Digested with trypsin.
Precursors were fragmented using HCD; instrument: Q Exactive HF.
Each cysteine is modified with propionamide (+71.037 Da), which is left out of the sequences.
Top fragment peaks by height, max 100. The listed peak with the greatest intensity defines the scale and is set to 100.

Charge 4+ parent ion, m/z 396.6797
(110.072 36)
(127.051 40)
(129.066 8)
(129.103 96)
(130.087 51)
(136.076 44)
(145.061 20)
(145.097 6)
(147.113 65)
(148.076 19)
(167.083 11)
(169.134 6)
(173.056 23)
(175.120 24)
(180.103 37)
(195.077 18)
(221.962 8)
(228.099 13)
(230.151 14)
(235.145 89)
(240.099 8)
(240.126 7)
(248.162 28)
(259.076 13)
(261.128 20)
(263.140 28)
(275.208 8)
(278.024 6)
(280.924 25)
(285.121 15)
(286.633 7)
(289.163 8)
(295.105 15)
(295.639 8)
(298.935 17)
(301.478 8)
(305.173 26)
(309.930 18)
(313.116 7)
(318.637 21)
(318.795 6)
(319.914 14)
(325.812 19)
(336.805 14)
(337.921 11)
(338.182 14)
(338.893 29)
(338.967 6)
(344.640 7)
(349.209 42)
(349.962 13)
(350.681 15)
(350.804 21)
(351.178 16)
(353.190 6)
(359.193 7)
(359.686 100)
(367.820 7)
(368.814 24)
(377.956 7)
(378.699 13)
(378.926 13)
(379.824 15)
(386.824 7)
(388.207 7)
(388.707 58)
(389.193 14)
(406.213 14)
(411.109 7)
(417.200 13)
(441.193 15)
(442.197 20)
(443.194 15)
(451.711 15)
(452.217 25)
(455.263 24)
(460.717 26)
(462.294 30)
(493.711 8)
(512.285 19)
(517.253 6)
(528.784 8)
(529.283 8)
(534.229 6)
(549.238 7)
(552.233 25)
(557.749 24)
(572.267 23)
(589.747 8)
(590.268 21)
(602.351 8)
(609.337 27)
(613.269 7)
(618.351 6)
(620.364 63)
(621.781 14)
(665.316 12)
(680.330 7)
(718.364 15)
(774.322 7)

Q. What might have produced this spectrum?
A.
#1 IM[+15.9949]QQM[+15.9949]SDHRYDK - near certain, 99%

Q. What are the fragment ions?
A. y5^2 = 359.686 | y1-18 = 129.103 | y1 = 147.113 | y1-17 = 130.087 | Y immonium = 136.076 | H immonium = 110.072 | y7^2 = 460.717 | b2 = 261.128 | y5 = 718.364 | y5-18^2 = 350.681 | y7-18^2 = 451.711 | y6^2 = 417.200 | y9-17^2 = 589.747 | y5^3 = 240.126 | y8^2 = 534.229